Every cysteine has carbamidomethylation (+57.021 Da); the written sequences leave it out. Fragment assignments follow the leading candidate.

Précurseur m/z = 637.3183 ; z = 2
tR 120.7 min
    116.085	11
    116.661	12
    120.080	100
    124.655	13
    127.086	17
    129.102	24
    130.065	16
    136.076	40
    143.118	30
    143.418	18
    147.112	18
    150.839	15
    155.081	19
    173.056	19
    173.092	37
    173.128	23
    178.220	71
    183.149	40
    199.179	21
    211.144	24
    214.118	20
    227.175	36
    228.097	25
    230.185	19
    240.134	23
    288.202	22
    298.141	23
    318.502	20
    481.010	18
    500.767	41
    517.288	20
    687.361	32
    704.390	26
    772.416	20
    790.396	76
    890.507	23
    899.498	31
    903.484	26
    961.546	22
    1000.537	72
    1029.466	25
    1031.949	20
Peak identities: 173.056 = b2, 500.767 = y8++, 517.288 = y4, 790.396 = y6, 903.484 = y7, 1000.537 = y8
Top hit: DGTPLSWWVGR
Certainty: 99%
Modifications: none; Theoretical neutral mass: 1272.6251 Da; Precursor mass error: -2.4 ppm; Bond coverage: 5 of 10; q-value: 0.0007; Residues whose order the peaks leave open: D1-G2, S6-W7, W8-R11

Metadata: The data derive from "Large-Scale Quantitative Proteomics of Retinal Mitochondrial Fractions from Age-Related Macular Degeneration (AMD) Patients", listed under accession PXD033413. The origin of the sample is Homo sapiens. Conditions of this sample: material: retinal pigment epithelium, organelle-enriched fraction; clinical group: early AMD (Minnesota Grading System stage 2). The peptides result from digestion with trypsin. Measured on Orbitrap Fusion Lumos.